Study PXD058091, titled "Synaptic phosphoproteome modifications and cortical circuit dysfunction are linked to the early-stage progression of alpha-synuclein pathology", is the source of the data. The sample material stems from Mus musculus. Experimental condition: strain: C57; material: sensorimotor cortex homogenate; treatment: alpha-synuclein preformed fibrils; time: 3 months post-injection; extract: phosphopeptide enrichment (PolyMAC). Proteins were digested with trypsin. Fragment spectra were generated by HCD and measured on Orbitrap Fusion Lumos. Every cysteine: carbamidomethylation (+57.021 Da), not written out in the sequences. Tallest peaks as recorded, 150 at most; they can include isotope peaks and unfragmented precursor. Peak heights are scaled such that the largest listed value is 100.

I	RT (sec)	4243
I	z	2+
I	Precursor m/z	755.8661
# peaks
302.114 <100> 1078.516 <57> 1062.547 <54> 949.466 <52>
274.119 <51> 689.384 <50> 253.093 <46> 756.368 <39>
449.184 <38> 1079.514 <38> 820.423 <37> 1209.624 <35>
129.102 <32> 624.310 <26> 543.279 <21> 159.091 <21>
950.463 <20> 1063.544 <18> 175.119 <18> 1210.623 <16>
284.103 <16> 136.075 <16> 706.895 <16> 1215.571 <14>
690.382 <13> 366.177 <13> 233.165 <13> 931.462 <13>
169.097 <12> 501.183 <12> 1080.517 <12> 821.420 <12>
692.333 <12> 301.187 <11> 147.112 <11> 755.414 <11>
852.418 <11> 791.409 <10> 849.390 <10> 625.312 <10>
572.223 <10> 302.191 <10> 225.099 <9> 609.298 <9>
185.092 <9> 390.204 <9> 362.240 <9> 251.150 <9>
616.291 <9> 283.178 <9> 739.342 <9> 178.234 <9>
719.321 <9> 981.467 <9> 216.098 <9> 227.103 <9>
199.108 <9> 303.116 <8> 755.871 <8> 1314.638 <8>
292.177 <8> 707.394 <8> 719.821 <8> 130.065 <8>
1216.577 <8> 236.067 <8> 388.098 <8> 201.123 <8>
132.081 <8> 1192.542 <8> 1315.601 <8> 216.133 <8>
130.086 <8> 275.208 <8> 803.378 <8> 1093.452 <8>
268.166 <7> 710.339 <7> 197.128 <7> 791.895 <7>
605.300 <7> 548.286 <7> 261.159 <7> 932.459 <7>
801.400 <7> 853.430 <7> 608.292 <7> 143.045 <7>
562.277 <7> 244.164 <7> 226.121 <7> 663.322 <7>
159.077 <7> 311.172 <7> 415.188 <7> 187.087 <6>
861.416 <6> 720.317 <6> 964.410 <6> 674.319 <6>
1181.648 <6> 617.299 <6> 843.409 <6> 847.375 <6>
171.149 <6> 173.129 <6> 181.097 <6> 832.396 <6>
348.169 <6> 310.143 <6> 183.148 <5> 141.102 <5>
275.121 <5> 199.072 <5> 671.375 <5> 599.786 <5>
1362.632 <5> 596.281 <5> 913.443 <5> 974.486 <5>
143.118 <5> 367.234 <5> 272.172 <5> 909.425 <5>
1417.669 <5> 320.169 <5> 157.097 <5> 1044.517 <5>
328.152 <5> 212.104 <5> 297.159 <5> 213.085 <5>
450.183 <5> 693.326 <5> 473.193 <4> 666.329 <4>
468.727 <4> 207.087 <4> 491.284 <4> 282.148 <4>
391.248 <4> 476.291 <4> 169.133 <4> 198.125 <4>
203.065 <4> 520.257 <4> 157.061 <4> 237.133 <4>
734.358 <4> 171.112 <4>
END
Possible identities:
1) DWFIEMPTESKK [secure]
Modified residues: none
Theoretical neutral mass: 1509.7174 Da
Precursor error: +0.2 ppm
Explained intensity: 40%
Source protein: Microtubule-associated protein 2 (Map2, P20357)
Location: 262-273
Species: Mus musculus
Precursor neutral mass: 1509.718 Da
Residues whose order the peaks leave open: D1-W2, P7-T8
Annotation:
mz,ion
147.112,y1
275.208,y2
362.240,y3
491.284,y4
689.384,y6
820.423,y7
949.466,y8
1062.547,y9
1209.624,y10
302.114,b2
449.184,b3
129.102,y1-H2O
130.086,y1-NH3
671.375,y6-H2O
931.462,y8-H2O
284.103,b2-H2O
274.119,a2
755.871,precursor(2+)
310.143,internal PTE-H2O
328.152,internal PTE
390.204,internal FIE
543.279,internal PTESK
159.091,Imm-W
275.121,a2 13C
303.116,b2 13C
450.183,b3 13C
690.382,y6 13C
821.420,y7 13C
932.459,y8-H2O 13C
950.463,y8 13C
1063.544,y9 13C
1210.623,y10 13C